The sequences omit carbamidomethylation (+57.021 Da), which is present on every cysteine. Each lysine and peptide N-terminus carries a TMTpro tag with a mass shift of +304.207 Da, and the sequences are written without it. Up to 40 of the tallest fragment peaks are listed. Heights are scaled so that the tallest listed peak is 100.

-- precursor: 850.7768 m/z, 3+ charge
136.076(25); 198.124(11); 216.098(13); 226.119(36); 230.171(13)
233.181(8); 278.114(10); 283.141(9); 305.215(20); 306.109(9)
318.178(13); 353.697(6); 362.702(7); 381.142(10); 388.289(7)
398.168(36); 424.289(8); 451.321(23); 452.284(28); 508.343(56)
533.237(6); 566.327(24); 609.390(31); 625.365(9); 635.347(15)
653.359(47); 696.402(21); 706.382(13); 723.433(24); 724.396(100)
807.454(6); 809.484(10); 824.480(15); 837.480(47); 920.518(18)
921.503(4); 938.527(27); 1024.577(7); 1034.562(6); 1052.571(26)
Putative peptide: FNSAITNPQGDYNTNTGK, 98%
Mods: only the fixed ones
Elemental formula: C98[13C]14H174N26[15N]4O37
Error: +3.1 ppm
Explained intensity: 90%
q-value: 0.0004
Protein match: Complement C1q subcomponent subunit C (C1qc, P31722)
Position in protein: 140-157
Neutral mass: 2549.309 Da
Order not shown by the fragments: P8-N13
Assigned peaks: y1 at 451.321 | y2 at 508.343 | y3 at 609.390 | y4 at 723.433 | y5 at 824.480 | b1 at 452.284 | b2 at 566.327 | b3 at 653.359 | b4 at 724.396 | b5 at 837.480 | b6 at 938.527 | b7 at 1052.571 | y5-17 at 807.454 | b3-18 at 635.347 | b4-18 at 706.382 | b6-18 at 920.518 | b6-17 at 921.503 | b7-18 at 1034.562 | a1 at 424.289 | a3 at 625.365 | a4 at 696.402 | a5 at 809.484 | a7 at 1024.577 | internal PQ-28 at 198.124 | internal TN at 216.098 | internal PQ at 226.119 | internal YN at 278.114 | internal PQG at 283.141 | internal PQGD at 398.168 | immonium Y at 136.076 | whole tag at 305.215

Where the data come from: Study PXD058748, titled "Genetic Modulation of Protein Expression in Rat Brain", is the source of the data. The sample originates from Rattus norvegicus. Experimental condition: material: whole brain. The sample was digested using trypsin. For these measurements the instrument was Orbitrap Fusion and fragmentation was done by HCD.